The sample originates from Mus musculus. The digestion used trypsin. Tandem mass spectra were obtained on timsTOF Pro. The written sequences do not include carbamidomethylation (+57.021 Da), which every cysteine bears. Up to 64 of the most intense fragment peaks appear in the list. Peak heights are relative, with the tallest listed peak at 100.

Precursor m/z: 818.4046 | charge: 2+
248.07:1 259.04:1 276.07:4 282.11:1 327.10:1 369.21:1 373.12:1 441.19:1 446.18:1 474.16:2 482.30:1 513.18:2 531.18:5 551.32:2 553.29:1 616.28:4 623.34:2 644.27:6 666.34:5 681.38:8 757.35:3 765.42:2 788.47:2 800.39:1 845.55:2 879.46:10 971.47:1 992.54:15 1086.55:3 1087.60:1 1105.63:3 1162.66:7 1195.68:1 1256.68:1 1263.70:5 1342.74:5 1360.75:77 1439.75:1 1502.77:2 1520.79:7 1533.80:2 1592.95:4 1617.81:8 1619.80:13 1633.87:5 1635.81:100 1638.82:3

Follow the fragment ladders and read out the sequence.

The 2+ precursor at m/z 818.4046 corresponds to a neutral mass of 1634.795 Da.

y ions, from the C-terminus, starting at water plus a proton (19.018):
y? 551.32: +532.30 = a gap (residues unknown)
y? 666.34: +115.02 = D
y? 765.42: +99.08 = V
y? 879.46: +114.04 = N
y? 992.54: +113.08 = L/I
y? 1105.63: +113.09 = L/I
y? 1162.66: +57.03 = G
y? 1263.70: +101.04 = T
y? 1360.75: +97.05 = P
y? 1520.79: +160.04 = C(+57.02)
Spacing between the final y ion and MH+: 115.01 = D

b series (read from the N-terminus; start 1.007, a proton):
b2 276.07: +275.06 = perhaps C(+57.02) + D (order unknown)
b3 373.12: +97.05 = P
b4 474.16: +101.04 = T
b5 531.18: +57.02 = G
b6 644.27: +113.09 = L/I
b7 757.35: +113.08 = L/I

That gives DCPTGLLNVD(532.30 Da); these steps do not settle the rest. Read L as L or I.

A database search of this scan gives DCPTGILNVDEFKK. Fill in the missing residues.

EFKK accounts for the 532.30 gap (calc. 532.301).
Its calculated mass is 1634.797 Da, and the precursor gives 1634.795.

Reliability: 0.99
Peak assignments:
248.07 a2
276.07 b2
369.21 int. PTGI
373.12 b3
474.16 b4
482.30 int. PTGIL
513.18 b5-H2O
531.18 b5
551.32 y4
616.28 a6
623.34 y11-H2O 2+
644.27 b6
666.34 y5
757.35 b7
765.42 y6
879.46 y7
992.54 y8
1087.60 y9-H2O
1105.63 y9
1162.66 y10
1263.70 y11
1342.74 y12-H2O
1360.75 y12
1502.77 y13-H2O
1520.79 y13
1635.81 precursor